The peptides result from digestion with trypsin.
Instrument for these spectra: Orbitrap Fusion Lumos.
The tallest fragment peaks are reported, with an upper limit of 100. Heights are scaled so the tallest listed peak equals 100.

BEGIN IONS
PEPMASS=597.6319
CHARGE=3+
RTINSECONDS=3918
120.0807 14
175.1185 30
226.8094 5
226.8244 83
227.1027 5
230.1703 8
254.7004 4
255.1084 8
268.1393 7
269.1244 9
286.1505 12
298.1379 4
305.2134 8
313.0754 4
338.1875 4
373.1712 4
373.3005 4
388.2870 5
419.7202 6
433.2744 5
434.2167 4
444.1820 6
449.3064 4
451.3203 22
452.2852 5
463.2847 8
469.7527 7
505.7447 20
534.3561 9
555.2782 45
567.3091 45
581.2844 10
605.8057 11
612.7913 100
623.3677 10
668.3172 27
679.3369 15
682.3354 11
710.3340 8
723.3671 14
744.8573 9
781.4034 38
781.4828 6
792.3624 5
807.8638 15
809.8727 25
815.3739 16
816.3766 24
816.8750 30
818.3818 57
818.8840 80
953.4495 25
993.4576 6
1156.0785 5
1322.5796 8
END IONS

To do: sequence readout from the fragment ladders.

From precursor m/z 597.6319 and charge 3+, the neutral mass comes to 1789.874 Da.

y ladder, read from the C-terminal end, beginning with water plus a proton (19.018):
y1 175.1185: +156.1007 = R
y3 434.2167: +259.0982 = a gap, perhaps C + R, or M + Q
y4 581.2844: +147.0677 = F
y5 668.3172: +87.0328 = S
y6 781.4034: +113.0862 = L/I
y8 953.4495: +172.0461 = a gap, perhaps D + G
From: last y ion; to: whole peptide (MH+); difference: 837.43 = residues not identified by this step

b series, read from the N-terminus, beginning at a proton (1.007):
b1 452.2852: +451.2779 = F with the terminal +304.21
b2 567.3091: +115.0239 = D
b3 682.3354: +115.0263 = D

Across the two ladders, b 682.3354 to the complement of y 953.4495: 156.10 = R

Reading, N- to C-terminus: (tmtpro)-FDDR(172.0461 Da)LSF(259.0982 Da)R (unresolved stretches are given as masses). I and L are not distinguished.

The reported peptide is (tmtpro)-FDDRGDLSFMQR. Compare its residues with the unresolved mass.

172.0461 Da is GD, whose residues add up to 172.048.
259.0982 Da is MQ, whose residues add up to 259.099.
Calculated mass 1789.874 Da; observed 1789.874 Da.

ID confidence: 99%
Fragment matches:
  120.0807 immonium F
  175.1185 y(1)
  286.1505 y(2)-NH3
  305.2134 intact tag
  373.1712 internal GDLS
  419.7202 b(4)++
  434.2167 y(3)
  444.1820 internal DDRG
  452.2852 b(1)
  505.7447 b(6)++
  555.2782 y(9)++
  567.3091 b(2)
  581.2844 y(4)
  605.8057 b(8)++
  612.7913 y(10)++
  668.3172 y(5)
  679.3369 b(9)++
  682.3354 b(3)
  744.8573 b(10)++
  781.4034 y(6)
  953.4495 y(8)
  993.4576 b(6)-NH3
  1322.5796 y(11)-NH3